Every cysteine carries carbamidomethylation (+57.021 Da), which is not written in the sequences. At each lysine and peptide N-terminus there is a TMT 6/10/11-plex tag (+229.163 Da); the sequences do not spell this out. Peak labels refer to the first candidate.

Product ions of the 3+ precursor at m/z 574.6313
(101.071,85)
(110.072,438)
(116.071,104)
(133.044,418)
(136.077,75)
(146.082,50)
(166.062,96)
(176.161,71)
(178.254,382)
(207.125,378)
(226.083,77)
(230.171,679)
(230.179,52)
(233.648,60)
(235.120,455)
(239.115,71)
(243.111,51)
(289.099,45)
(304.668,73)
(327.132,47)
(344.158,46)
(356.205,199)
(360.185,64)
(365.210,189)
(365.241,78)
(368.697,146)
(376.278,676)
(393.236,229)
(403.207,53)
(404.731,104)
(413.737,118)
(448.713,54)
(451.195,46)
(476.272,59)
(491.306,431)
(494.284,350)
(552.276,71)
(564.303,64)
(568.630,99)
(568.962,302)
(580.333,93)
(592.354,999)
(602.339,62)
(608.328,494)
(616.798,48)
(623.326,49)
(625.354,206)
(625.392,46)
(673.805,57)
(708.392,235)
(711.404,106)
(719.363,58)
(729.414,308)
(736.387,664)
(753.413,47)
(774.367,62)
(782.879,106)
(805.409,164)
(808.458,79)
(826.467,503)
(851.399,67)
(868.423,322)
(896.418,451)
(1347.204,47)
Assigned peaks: 376.278: y1 +K | 491.306: y2 +D | 592.354: y3 +T | 729.414: y4 +H | 365.210: y4^2 | 826.467: y5 +P | 413.737: y5^2 | 393.236: b1 +Y | 494.284: b2 +T | 608.328: b3 +N | 736.387: b4 +Q | 896.418: b5 +C | 673.805: b9^2 | 711.404: y4-H2O | 356.205: y4-H2O^2 | 808.458: y5-H2O | 404.731: y5-H2O^2 | 476.272: b2-H2O | 719.363: b4-NH3 | 365.241: a1 | 580.333: a3 | 708.392: a4 | 868.423: a5 | 568.630: parent-H2O^3 | 207.125: int. PH-CO | 235.120: int. PH | 239.115: int. HT | 243.111: int. NQ | 289.099: int. QC | 344.158: int. TNQ | 451.195: int. PHTD | 101.071: immonium Q | 110.072: immonium H | 133.044: immonium C(cam) | 136.077: immonium Y | 230.171: cleaved tag
Suggested sequence: YTNQCPHTDK
Estimated confidence: confident
Other contenders: none found
Mods: only the fixed ones; Elemental formula: C68[13C]8H118N18[15N]2O23S; Theoretical neutral mass: 1720.8608 Da; Precursor error: +6.5 ppm; Share of listed intensity explained: 78%; Protein match: N-acetyltransferase domain-containing protein (Dhaf_0028, B8FXZ2); Precursor neutral mass: 1720.872 Da

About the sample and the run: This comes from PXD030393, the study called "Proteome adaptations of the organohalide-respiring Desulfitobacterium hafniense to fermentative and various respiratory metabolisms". Species sampled: Desulfitobacterium hafniense DCB-2. Sample details: strain: DCB-2; material: cells; extract: OFF-Gel peptide fraction; fraction: 09. Enzyme used for proteolysis: trypsin. Measured on Orbitrap Fusion Lumos (HCD).